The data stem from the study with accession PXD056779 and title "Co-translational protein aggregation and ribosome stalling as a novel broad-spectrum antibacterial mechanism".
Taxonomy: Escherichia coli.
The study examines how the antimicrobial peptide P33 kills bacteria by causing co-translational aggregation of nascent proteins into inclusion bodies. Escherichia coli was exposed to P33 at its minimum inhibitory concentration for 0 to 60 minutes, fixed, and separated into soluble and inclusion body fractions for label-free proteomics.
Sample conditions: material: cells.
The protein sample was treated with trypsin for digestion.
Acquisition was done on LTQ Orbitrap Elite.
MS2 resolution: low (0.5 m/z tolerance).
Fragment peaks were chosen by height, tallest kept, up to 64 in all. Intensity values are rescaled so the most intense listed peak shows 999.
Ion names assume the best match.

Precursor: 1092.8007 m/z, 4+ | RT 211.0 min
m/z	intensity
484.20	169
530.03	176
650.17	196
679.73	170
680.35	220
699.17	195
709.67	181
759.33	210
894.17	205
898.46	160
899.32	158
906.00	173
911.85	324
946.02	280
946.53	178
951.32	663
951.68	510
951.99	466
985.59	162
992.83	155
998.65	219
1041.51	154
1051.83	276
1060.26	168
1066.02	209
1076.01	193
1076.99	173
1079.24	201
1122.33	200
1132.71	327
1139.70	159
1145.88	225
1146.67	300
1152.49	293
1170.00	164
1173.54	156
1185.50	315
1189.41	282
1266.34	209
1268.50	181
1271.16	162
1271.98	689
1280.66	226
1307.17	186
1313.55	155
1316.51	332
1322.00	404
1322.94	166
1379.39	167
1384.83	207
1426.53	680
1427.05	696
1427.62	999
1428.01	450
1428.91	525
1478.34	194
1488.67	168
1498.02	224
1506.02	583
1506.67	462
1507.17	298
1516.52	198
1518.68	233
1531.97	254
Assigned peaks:
484.20 → b5-H2O
898.46 → b9
946.53 → y7-NH3
951.68 → y24+++
985.59 → b10
1066.02 → y28+++
1173.54 → b12
1268.50 → b36+++
1271.16 → y21++
1322.00 → y22++
1427.05 → y24++
1427.62 → b29++
1506.02 → y26++
Assignment: NSDGKLAIVSTSNAGTPLTTDATPLLTVDVWEHAYYIDYR (strong, 90%)
Elemental formula: C195H299N49O65
Calculated monoisotopic mass: 4367.1598 Da
Precursor error: +3.2 ppm
Bonds covered: 9 of 39
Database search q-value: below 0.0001
Protein's organism: Escherichia coli
Neutral mass: 4367.174 Da